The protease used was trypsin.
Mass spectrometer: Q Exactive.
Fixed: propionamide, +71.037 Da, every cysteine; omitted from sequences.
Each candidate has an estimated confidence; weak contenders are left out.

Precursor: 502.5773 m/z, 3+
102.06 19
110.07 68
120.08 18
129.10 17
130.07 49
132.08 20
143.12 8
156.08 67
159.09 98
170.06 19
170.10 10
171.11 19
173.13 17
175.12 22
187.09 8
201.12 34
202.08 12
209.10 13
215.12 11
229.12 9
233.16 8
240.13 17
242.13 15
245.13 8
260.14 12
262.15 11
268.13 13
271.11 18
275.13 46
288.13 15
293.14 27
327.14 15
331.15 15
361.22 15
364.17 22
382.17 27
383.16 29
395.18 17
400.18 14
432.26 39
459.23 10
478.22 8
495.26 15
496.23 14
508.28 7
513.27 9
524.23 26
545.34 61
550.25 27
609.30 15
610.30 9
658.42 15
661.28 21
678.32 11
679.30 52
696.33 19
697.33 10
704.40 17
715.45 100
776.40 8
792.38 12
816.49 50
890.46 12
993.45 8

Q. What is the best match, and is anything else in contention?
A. QGVDINSIEWAHH (confidence 99%)

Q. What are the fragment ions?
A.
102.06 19 E immonium
110.07 68 H immonium
120.08 18 unassigned
129.10 17 unassigned
130.07 49 unassigned
132.08 20 unassigned
143.12 8 unassigned
156.08 67 y(1)
159.09 98 W immonium
170.06 19 unassigned
170.10 10 unassigned
171.11 19 unassigned
173.13 17 unassigned
175.12 22 unassigned
187.09 8 unassigned
201.12 34 unassigned
202.08 12 unassigned
209.10 13 unassigned
215.12 11 unassigned
229.12 9 unassigned
233.16 8 unassigned
240.13 17 unassigned
242.13 15 unassigned
245.13 8 unassigned
260.14 12 unassigned
262.15 11 unassigned
268.13 13 b(3)-NH3
271.11 18 unassigned
275.13 46 y(2)-H2O
288.13 15 unassigned
293.14 27 y(2)
327.14 15 unassigned
331.15 15 y(5)-H2O 2+
361.22 15 unassigned
364.17 22 y(3)
382.17 27 b(4)-H2O
383.16 29 b(4)-NH3
395.18 17 internal WAH
400.18 14 b(4)
432.26 39 unassigned
459.23 10 unassigned
478.22 8 unassigned
495.26 15 b(5)-H2O
496.23 14 unassigned
508.28 7 unassigned
513.27 9 b(5)
524.23 26 internal EWAH
545.34 61 unassigned
550.25 27 y(4)
609.30 15 b(6)-H2O
610.30 9 unassigned
658.42 15 unassigned
661.28 21 y(5)-H2O
678.32 11 unassigned
679.30 52 y(5)
696.33 19 b(7)-H2O
697.33 10 unassigned
704.40 17 unassigned
715.45 100 unassigned
776.40 8 unassigned
792.38 12 y(6)
816.49 50 unassigned
890.46 12 unassigned
993.45 8 y(8)